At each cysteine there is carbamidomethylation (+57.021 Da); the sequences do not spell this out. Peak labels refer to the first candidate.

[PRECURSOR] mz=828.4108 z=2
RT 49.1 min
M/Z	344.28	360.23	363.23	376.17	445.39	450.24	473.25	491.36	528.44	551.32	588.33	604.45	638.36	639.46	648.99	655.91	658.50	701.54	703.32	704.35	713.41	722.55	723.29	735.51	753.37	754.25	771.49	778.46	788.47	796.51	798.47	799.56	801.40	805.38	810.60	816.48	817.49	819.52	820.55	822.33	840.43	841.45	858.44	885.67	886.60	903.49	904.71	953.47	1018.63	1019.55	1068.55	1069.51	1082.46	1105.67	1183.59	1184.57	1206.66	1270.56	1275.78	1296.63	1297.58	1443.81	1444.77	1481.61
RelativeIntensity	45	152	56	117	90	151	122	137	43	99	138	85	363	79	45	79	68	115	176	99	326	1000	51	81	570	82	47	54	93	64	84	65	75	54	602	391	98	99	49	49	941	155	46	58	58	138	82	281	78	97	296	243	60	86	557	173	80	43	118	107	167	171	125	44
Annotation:
b3 360.23
y3 363.23
a4 445.39
y4 450.24
b4 473.25
y5 551.32
b5 588.33
y6 638.36
y6 M+1 639.46
y12²⁺ 648.99
b6 703.32
b6 M+1 704.35
y13-H2O²⁺ 713.41
y13²⁺ 722.55
y7 753.37
y7 M+1 754.25
a7 788.47
b7-H2O 798.47
b7 816.48
b7 M+1 817.49
prec-H2O²⁺ 819.52
y8-H2O 822.33
y8 840.43
y8 M+1 841.45
b8 903.49
y9 953.47
b9 1018.63
y10 1068.55
y10 M+1 1069.51
b10 1105.67
y11 1183.59
y11 M+1 1184.57
b11 1206.66
y12 1296.63
y13 1443.81
y13 M+1 1444.77
b14 1481.61
Putative peptide: LVFLDDLSDSTSTSR [secure, 99%]
Molecular formula: C70H114N18O28
Monoisotopic mass: 1654.8050 Da
Mass error: +1.2 ppm
Bond coverage: 12 of 14
Protein: Leucine-binding protein domain-containing protein (ACA1_279470, L8H749)
Location: 416-430
Order not shown by the fragments: L1-V2, T13-S14

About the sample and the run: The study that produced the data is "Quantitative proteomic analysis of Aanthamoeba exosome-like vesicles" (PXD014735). organism=Acanthamoeba castellanii. Recorded for this sample: strain: ATCC 30010; material: extracellular vesicles from culture supernatant; medium: PYG medium (proteose peptone yeast extract glucose); extract: exosome-like vesicle protein, trypsin digest, desalted. The peptides result from digestion with trypsin. Tandem mass spectra were obtained on LTQ Orbitrap by means of CID fragmentation. Expect fragment mass errors of up to 0.5 m/z.